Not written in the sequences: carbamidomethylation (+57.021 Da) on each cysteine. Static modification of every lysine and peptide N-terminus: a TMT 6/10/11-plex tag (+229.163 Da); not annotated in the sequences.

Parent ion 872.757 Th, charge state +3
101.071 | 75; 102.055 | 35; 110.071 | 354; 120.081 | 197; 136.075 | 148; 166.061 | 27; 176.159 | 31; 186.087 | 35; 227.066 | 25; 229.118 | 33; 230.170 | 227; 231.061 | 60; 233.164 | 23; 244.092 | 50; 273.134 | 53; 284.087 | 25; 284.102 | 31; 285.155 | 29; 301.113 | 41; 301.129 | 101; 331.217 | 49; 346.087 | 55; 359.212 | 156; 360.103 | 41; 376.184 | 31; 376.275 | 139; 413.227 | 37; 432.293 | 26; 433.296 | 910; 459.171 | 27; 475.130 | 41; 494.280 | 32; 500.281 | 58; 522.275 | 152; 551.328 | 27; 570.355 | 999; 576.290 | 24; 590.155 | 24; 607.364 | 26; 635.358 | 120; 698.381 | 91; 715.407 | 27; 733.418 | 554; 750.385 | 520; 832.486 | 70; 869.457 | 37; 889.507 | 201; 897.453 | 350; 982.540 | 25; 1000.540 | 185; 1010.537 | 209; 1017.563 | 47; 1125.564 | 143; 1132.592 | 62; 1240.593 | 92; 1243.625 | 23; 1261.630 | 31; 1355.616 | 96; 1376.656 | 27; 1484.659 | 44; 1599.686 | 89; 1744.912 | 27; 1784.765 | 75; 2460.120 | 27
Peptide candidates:
* EYLDFLDDDEDQGVYHGK - 99%
Modified residues: only the fixed ones; Elemental formula: C111[13C]8H172N24[15N]2O40; Calculated monoisotopic mass: 2615.2433 Da; Bond coverage: 17 of 17; Taxon: Nematostella vectensis; Neutral mass: 2615.249 Da; Order taken from the database: none
Interpreted peaks: 376.275 y1; 433.296 y2; 570.355 y3; 733.418 y4; 832.486 y5; 889.507 y6; 1017.563 y7; 1132.592 y8; 1261.630 y9; 1376.656 y10; 359.212 b1; 522.275 b2; 635.358 b3; 750.385 b4; 897.453 b5; 1010.537 b6; 1125.564 b7; 1240.593 b8; 1355.616 b9; 1484.659 b10; 1599.686 b11; 1784.765 b13; 715.407 y4-H2O; 1000.540 y7-NH3; 1243.625 y9-H2O; 331.217 a1; 494.280 a2; 607.364 a3; 869.457 a5; 982.540 a6; 186.087 internal QG; 229.118 internal LD; 231.061 internal DD; 244.092 internal DQ; 273.134 internal YH-CO; 285.155 internal QGV; 301.113 internal DQG; 301.129 internal YH; 346.087 internal DDD; 360.103 internal DDE; 376.184 internal LDF; 459.171 internal LDDD; 475.130 internal DDDE; 101.071 Imm-Q; 102.055 Imm-E; 110.071 Imm-H; 120.081 Imm-F; 136.075 Imm-Y; 230.170 whole tag

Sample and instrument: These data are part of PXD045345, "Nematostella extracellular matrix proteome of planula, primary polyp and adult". The material is from Nematostella vectensis. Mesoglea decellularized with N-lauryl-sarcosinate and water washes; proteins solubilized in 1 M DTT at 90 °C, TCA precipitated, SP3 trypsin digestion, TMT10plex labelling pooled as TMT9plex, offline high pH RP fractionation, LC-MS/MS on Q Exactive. Experimental condition: material: decellularized mesoglea (extracellular matrix). Enzyme: trypsin. The instrument used was Q Exactive.